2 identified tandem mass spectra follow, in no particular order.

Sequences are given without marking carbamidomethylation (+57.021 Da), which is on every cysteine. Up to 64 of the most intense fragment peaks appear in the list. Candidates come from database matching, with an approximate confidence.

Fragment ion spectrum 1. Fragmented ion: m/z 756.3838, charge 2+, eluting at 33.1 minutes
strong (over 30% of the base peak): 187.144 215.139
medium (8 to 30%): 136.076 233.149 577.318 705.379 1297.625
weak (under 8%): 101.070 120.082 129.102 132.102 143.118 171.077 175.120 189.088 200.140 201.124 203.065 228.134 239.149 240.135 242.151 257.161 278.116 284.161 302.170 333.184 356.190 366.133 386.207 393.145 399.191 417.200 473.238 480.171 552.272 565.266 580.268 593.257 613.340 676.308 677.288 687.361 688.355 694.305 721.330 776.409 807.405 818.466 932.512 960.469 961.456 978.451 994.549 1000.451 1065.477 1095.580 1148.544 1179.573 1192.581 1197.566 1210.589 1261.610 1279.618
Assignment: TLSDYNIQKESTL 99%
Matched peaks: 101.070 = imm. Q; 132.102 = y(1); 136.076 = imm. Y; 171.077 = internal-ST-H2O; 187.144 = a(2); 189.088 = internal-ST; 200.140 = internal-NI-CO; 201.124 = internal-LS; 203.065 = internal-SD; 215.139 = b(2); 228.134 = internal-NI; 233.149 = y(2); 242.151 = internal-IQ; 257.161 = internal-QK; 278.116 = internal-YN; 284.161 = b(3)-H2O; 302.170 = b(3); 356.190 = internal-NIQ; 366.133 = internal-SDY; 386.207 = internal-QKE; 399.191 = b(4)-H2O; 417.200 = b(4); 473.238 = internal-QKES; 480.171 = internal-SDYN; 577.318 = y(5); 580.268 = b(5); 677.288 = b(6)-NH3; 687.361 = y(6)-H2O; 688.355 = y(6)-NH3; 694.305 = b(6); 705.379 = y(6); 818.466 = y(7); 932.512 = y(8); 1095.580 = y(9); 1192.581 = b(10); 1210.589 = y(10); 1261.610 = b(11)-H2O; 1279.618 = b(11); 1297.625 = y(11)

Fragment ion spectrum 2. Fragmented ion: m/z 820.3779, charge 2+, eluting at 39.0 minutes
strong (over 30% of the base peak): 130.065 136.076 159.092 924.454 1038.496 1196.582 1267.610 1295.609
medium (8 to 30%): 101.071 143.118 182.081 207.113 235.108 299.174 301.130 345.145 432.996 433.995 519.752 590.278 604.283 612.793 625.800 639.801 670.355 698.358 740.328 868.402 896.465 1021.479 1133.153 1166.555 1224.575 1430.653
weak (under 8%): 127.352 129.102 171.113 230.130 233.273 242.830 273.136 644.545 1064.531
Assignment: GLQERNPENWAYY 99%
Matched peaks: 101.071 = imm. Q; 136.076 = imm. Y; 143.118 = a(2); 159.092 = imm. W; 171.113 = b(2); 182.081 = y(1); 207.113 = internal-AY-CO; 235.108 = internal-AY; 273.136 = internal-NW-CO; 299.174 = b(3); 301.130 = internal-NW; 345.145 = y(2); 519.752 = b(9)++; 604.283 = b(10)-NH3++; 612.793 = b(10)++; 639.801 = b(11)-NH3++; 698.358 = b(6); 896.465 = a(8); 924.454 = b(8); 1021.479 = b(9)-NH3; 1038.496 = b(9); 1196.582 = a(10); 1224.575 = b(10); 1267.610 = a(11); 1295.609 = b(11)

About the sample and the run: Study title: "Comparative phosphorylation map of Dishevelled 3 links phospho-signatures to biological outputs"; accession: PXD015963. Source organism: Homo sapiens. Proteolysis: trypsin. How were the spectra acquired? On LTQ Orbitrap Elite, using HCD.